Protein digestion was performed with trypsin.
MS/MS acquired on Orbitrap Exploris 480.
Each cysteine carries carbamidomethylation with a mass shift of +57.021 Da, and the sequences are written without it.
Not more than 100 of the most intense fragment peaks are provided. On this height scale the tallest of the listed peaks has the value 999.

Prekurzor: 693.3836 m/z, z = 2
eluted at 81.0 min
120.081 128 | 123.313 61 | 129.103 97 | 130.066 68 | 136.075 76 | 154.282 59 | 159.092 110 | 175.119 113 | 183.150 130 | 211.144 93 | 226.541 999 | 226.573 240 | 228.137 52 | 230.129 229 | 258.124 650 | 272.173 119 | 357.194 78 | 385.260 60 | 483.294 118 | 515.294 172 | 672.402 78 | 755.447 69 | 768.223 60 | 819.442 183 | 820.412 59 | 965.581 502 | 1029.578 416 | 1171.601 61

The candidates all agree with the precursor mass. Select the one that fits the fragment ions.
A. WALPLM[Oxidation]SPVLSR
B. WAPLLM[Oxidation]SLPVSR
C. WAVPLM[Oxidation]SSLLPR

Option C. The b and y ion matches total 2 for A, 2 for B and 9 for C.

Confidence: high, 99%
Explained peaks: 159.092 immonium W, 175.119 y1, 183.150 int(PL-CO), 211.144 int(PL), 230.129 a2, 258.124 b2, 272.173 y2, 357.194 b3, 385.260 y3, 483.294 y9-CH4SO 2+, 515.294 y9 2+, 672.402 y6, 755.447 y7-CH4SO, 819.442 y7, 965.581 y9-CH4SO, 1029.578 y9